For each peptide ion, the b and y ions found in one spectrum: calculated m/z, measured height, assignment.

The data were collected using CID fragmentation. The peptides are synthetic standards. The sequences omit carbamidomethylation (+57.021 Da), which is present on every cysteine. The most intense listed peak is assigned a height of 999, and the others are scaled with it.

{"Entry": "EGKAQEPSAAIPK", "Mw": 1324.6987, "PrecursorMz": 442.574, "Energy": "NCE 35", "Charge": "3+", "mass": [147.113, 179.128, 187.071, 193.605, 214.647, 244.166, 250.166, 257.635, 315.166, 322.156, 342.208, 357.250, 370.682, 386.203, 406.729, 414.198, 428.287, 449.717, 485.235, 499.324, 506.277, 514.262, 541.777, 570.325, 586.356, 590.304, 598.835, 643.305, 683.409, 812.451, 827.389, 969.464], "abundance": [6, 2, 4, 1, 5, 141, 35, 1, 4, 21, 999, 44, 8, 6, 51, 14, 98, 1, 5, 96, 13, 10, 13, 6, 86, 27, 145, 30, 429, 8, 1, 1], "annotation": ["y(1)", "y(3)²⁺", "b(2)", "b(4)²⁺", "y(4)²⁺", "y(2)", "y(5)²⁺", "b(5)²⁺", "b(3)", "b(6)²⁺", "y(7)²⁺", "y(3)", "b(7)²⁺", "b(4)", "y(8)²⁺", "b(8)²⁺", "y(4)", "b(9)²⁺", "b(10)²⁺", "y(5)", "y(10)²⁺", "b(5)", "b(11)²⁺", "y(11)²⁺", "y(6)", "b(12)²⁺", "y(12)²⁺", "b(6)", "y(7)", "y(8)", "b(8)", "b(10)"]}

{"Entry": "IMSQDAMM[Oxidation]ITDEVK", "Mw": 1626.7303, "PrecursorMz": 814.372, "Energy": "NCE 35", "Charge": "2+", "mass": [245.132, 246.181, 332.164, 375.224, 426.213, 460.222, 490.251, 527.251, 575.249, 591.298, 646.286, 648.794, 692.310, 704.383, 757.830, 777.327, 851.418, 924.362, 982.458, 1037.446, 1053.495, 1138.494, 1168.522, 1253.521, 1296.581, 1382.564, 1383.613, 1481.632, 1514.654], "abundance": [38, 61, 39, 58, 7, 30, 268, 12, 130, 508, 86, 81, 999, 323, 221, 83, 418, 95, 546, 161, 443, 144, 583, 92, 98, 85, 536, 184, 19], "annotation": ["b(2)", "y(2)", "b(3)", "y(3)", "y(7)²⁺", "b(4)", "y(4)", "y(9)²⁺", "b(5)", "y(5)", "b(6)", "y(11)²⁺", "y(12)²⁺", "y(6)", "y(13)²⁺", "b(7)", "y(7)", "b(8)", "y(8)", "b(9)", "y(9)", "b(10)", "y(10)", "b(11)", "y(11)", "b(12)", "y(12)", "b(13)", "y(13)"]}

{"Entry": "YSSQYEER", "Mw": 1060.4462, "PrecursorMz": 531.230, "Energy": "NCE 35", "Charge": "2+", "mass": [175.119, 251.103, 298.637, 304.162, 338.135, 362.667, 406.183, 433.204, 449.699, 466.193, 596.267, 629.257, 724.326, 758.299, 811.358, 887.342, 898.390], "abundance": [58, 304, 11, 98, 9, 5, 184, 240, 43, 99, 530, 62, 146, 32, 999, 31, 183], "annotation": ["y(1)", "b(2)", "y(4)²⁺", "y(2)", "b(3)", "y(5)²⁺", "y(6)²⁺", "y(3)", "y(7)²⁺", "b(4)", "y(4)", "b(5)", "y(5)", "b(6)", "y(6)", "b(7)", "y(7)"]}

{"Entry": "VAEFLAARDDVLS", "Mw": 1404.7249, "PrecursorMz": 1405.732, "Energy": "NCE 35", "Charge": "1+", "mass": [433.229, 447.224, 548.256, 560.308, 631.345, 702.382, 704.357, 775.394, 846.432, 858.483, 959.516, 973.510, 1088.537, 1106.584, 1187.605, 1235.627, 1300.690, 1306.664], "abundance": [2, 4, 1, 12, 16, 14, 11, 13, 24, 74, 19, 240, 999, 306, 143, 25, 366, 16], "annotation": ["y(4)", "b(4)", "y(5)", "b(5)", "b(6)", "b(7)", "y(6)", "y(7)", "y(8)", "b(8)", "y(9)", "b(9)", "b(10)", "y(10)", "b(11)", "y(11)", "b(12)", "y(12)"]}

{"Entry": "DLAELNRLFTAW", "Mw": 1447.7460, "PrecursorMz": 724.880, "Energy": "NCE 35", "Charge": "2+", "mass": [205.097, 276.134, 377.182, 429.198, 510.785, 524.250, 536.793, 542.282, 587.317, 622.835, 637.334, 793.436, 812.426, 907.478, 925.510, 1020.562, 1072.579, 1149.605, 1173.626, 1220.642, 1244.663], "abundance": [35, 149, 238, 14, 11, 299, 97, 26, 219, 664, 140, 51, 188, 127, 398, 82, 999, 47, 312, 24, 553], "annotation": ["y(1)", "y(2)", "y(3)", "b(4)", "y(8)²⁺", "y(4)", "b(9)²⁺", "b(5)", "b(10)²⁺", "b(11)²⁺", "y(5)", "y(6)", "b(7)", "y(7)", "b(8)", "y(8)", "b(9)", "y(9)", "b(10)", "y(10)", "b(11)"]}

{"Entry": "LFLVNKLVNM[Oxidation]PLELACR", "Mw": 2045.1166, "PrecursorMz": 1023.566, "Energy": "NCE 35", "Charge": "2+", "mass": [335.150, 374.244, 406.187, 464.305, 473.312, 503.246, 519.271, 521.326, 560.268, 587.355, 643.370, 648.313, 666.344, 715.450, 730.392, 761.397, 764.434, 787.413, 828.534, 836.947, 856.494, 858.450, 893.489, 927.603, 936.510, 967.024, 1005.486, 1041.646, 1119.529, 1188.681, 1218.597, 1285.734, 1331.681, 1398.818, 1459.776, 1527.860, 1573.819, 1640.944, 1672.887, 1711.982, 1785.971, 1872.012], "abundance": [34, 102, 119, 4, 56, 8, 230, 11, 6, 52, 8, 123, 12, 146, 107, 42, 11, 178, 528, 151, 33, 999, 193, 471, 27, 67, 622, 143, 744, 213, 723, 19, 698, 47, 146, 108, 220, 67, 33, 40, 8, 44], "annotation": ["y(2)", "b(3)", "y(3)", "b(8)²⁺", "b(4)", "y(8)²⁺", "y(4)", "b(9)²⁺", "y(9)²⁺", "b(5)", "b(11)²⁺", "y(5)", "y(11)²⁺", "b(6)", "y(12)²⁺", "y(6)", "b(13)²⁺", "y(13)²⁺", "b(7)", "y(14)²⁺", "b(15)²⁺", "y(7)", "y(15)²⁺", "b(8)", "b(16)²⁺", "y(16)²⁺", "y(8)", "b(9)", "y(9)", "b(10)", "y(10)", "b(11)", "y(11)", "b(12)", "y(12)", "b(13)", "y(13)", "b(14)", "y(14)", "b(15)", "y(15)", "b(16)"]}

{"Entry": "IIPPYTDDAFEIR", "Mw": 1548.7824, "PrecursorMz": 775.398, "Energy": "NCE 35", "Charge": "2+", "mass": [227.175, 288.203, 324.228, 417.246, 564.314, 565.262, 584.344, 635.351, 662.314, 685.392, 718.856, 750.378, 800.419, 865.405, 915.446, 966.453, 986.483, 1129.516, 1133.551, 1226.569, 1262.594, 1323.622, 1375.678], "abundance": [1, 3, 1, 1, 1, 1, 1, 1, 999, 1, 2, 1, 1, 1, 1, 1, 1, 1, 1, 6, 1, 17, 1], "annotation": ["b(2)", "y(2)", "b(3)", "y(3)", "y(4)", "y(9)²⁺", "b(5)", "y(5)", "y(11)²⁺", "b(6)", "y(12)²⁺", "y(6)", "b(7)", "y(7)", "b(8)", "y(8)", "b(9)", "y(9)", "b(10)", "y(10)", "b(11)", "y(11)", "b(12)"]}

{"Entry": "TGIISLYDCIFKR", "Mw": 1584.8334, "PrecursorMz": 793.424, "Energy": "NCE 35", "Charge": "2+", "mass": [272.160, 303.214, 385.245, 450.282, 472.277, 501.247, 557.789, 563.366, 585.361, 601.305, 657.847, 706.368, 714.389, 723.397, 742.900, 748.424, 838.424, 863.451, 1001.487, 1023.482, 1114.571, 1136.566, 1201.603, 1283.634, 1314.688, 1411.729, 1427.771, 1484.793], "abundance": [114, 33, 46, 114, 54, 30, 58, 44, 50, 325, 999, 16, 150, 646, 75, 113, 457, 112, 998, 18, 332, 28, 760, 23, 136, 16, 4, 1], "annotation": ["b(3)", "y(2)", "b(4)", "y(3)", "b(5)", "y(7)²⁺", "y(8)²⁺", "y(4)", "b(6)", "y(9)²⁺", "y(10)²⁺", "b(12)²⁺", "y(11)²⁺", "y(5)", "y(12)²⁺", "b(7)", "y(6)", "b(8)", "y(7)", "b(9)", "y(8)", "b(10)", "y(9)", "b(11)", "y(10)", "b(12)", "y(11)", "y(12)"]}

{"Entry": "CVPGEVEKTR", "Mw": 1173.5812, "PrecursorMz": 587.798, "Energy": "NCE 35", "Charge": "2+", "mass": [175.119, 260.106, 276.167, 316.690, 357.159, 381.211, 404.262, 409.722, 414.181, 458.248, 500.742, 507.783, 533.304, 543.223, 632.373, 642.292, 761.415, 771.334, 818.437, 899.429, 915.489, 1000.477], "abundance": [26, 123, 21, 16, 11, 8, 46, 22, 8, 999, 18, 47, 67, 64, 64, 10, 17, 26, 31, 21, 739, 30], "annotation": ["y(1)", "b(2)", "y(2)", "y(5)²⁺", "b(3)", "y(6)²⁺", "y(3)", "y(7)²⁺", "b(4)", "y(8)²⁺", "b(9)²⁺", "y(9)²⁺", "y(4)", "b(5)", "y(5)", "b(6)", "y(6)", "b(7)", "y(7)", "b(8)", "y(8)", "b(9)"]}